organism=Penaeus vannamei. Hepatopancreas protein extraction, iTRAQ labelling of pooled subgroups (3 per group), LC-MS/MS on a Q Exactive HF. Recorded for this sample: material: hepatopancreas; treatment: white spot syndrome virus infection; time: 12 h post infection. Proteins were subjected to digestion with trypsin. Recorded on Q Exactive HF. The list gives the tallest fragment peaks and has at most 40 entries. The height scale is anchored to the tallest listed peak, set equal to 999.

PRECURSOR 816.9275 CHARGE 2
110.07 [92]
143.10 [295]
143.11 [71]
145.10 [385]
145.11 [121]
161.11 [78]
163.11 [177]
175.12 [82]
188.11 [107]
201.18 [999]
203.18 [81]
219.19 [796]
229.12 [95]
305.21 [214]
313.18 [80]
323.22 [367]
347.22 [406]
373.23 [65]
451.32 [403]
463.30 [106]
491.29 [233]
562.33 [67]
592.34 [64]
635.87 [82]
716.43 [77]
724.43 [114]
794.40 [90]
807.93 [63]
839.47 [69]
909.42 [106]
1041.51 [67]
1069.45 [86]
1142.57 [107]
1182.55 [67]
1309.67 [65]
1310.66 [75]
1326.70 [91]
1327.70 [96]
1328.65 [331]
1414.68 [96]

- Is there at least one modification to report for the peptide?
  Yes, the following: an iTRAQ 8-plex tag on the N-terminus, carbamidomethylation on C6 and an iTRAQ 8-plex tag on K8.

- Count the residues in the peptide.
  It has 8 residues.

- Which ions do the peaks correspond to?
  y1 +K[iTRAQ8plex] (451.32); y3 +C[Carbamidomethyl]I (724.43); y4 +D (839.47); y6 +SD (1041.51); y7 +T (1142.57); b1 +[iTRAQ8plex]-W (491.29); b2 +T (592.34); b4 +SD (794.40); b5 +D (909.42); b6 +C[Carbamidomethyl] (1069.45); b7 +I (1182.55); a1 (463.30); prec-H2O²⁺ (807.93); cleaved tag (305.21)

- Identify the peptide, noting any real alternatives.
  [iTRAQ8plex]-WTSDDC[Carbamidomethyl]IK[iTRAQ8plex]
Match confidence: 0.99
Lower-ranked matches: none found

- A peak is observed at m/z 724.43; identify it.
  The identity of the m/z 724.43 peak is y3: the last 3 residues (CIK), charge 1+.